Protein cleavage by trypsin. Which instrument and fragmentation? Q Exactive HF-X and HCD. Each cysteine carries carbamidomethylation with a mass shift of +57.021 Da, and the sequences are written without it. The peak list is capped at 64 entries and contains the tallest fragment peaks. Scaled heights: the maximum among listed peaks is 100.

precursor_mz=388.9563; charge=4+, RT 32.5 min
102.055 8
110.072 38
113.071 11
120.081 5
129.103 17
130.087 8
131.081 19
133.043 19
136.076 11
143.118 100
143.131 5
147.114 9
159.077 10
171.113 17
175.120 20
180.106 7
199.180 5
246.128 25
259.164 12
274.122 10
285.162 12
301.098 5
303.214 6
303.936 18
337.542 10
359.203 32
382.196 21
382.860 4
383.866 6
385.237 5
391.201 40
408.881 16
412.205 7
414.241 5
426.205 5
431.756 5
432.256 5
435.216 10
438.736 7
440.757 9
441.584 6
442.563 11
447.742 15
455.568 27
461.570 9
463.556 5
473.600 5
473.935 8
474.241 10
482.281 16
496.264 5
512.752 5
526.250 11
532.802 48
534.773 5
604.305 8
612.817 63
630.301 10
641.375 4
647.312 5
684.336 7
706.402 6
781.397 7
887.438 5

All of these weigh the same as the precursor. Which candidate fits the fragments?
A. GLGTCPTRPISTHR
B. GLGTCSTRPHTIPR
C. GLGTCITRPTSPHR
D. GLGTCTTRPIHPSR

D = GLGTCTTRPIHPSR.

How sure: secure
Fragment assignments: 143.118 -> a2, 612.817 -> y10 2+, 532.802 -> y9 2+, 110.072 -> imm H, 359.203 -> y3, 175.120 -> y1, 133.043 -> imm C(cam), 131.081 -> internal GT-CO, 171.113 -> b2, 482.281 -> y8 2+, 408.881 -> y10 3+, 442.563 -> y11 3+, 159.077 -> internal GT, 461.570 -> y12 3+, 604.305 -> y10-NH3 2+, 180.106 -> y3 2+, 706.402 -> y6, 496.264 -> y4, 432.256 -> y7 2+ isotope, 431.756 -> y7 2+